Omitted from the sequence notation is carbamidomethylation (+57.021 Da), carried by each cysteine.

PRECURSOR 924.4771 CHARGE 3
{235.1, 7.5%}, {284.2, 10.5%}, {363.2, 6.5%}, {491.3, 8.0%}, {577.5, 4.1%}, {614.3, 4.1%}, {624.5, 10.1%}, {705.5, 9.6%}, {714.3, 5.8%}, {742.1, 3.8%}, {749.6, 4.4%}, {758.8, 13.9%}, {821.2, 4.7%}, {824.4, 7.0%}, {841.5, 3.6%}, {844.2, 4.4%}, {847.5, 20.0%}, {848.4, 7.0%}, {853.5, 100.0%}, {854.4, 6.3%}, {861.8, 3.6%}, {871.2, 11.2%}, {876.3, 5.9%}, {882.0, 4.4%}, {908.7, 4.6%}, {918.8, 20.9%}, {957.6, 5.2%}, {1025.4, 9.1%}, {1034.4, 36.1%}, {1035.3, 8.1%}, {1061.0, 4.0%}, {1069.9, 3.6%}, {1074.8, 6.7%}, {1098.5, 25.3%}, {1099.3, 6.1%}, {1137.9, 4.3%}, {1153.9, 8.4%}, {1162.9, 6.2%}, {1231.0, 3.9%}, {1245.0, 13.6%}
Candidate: TLPHQGAPGTAPQPPHVQPHVPAGDHK (90%)
Mods: none; Formula: C123H187N39O35; Calculated mass: 2770.4052 Da; Precursor mass error: +1.5 ppm; Backbone bonds with an ion: 11 of 26; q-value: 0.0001; Protein: Sec-independent protein translocase protein TatA (tatA, A9W7L6); Position in protein: 67-93; Taxon: Methylorubrum extorquens
Assigned peaks: y2 284.2, b5 577.5, y6 624.5, b7 705.5, y14^2 758.8, b9-H2O 841.5, b17^2 844.2, y25-H2O^3 or y25-NH3^3 847.5, y25^3 853.5, y16^2 871.2, p-H2O^3 918.8, y9 957.6, b20^2 or y20-H2O^2 1025.4, y20^2 1034.4, y21^2 1069.9, b21^2 1074.8, y22^2 1098.5, y24^2 1231.0, b25^2 1245.0

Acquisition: Sampled organism(s): Methylorubrum extorquens PA1. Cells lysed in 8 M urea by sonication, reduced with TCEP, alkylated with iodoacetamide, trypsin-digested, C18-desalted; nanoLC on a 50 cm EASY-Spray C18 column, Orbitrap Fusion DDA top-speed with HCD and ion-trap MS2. Recorded for this sample: strain: PA1; material: bacterial cells. Proteolytic enzyme: trypsin. Spectra were acquired by HCD fragmentation; the instrument was Orbitrap Fusion. MS2 resolution: low (0.5 m/z tolerance).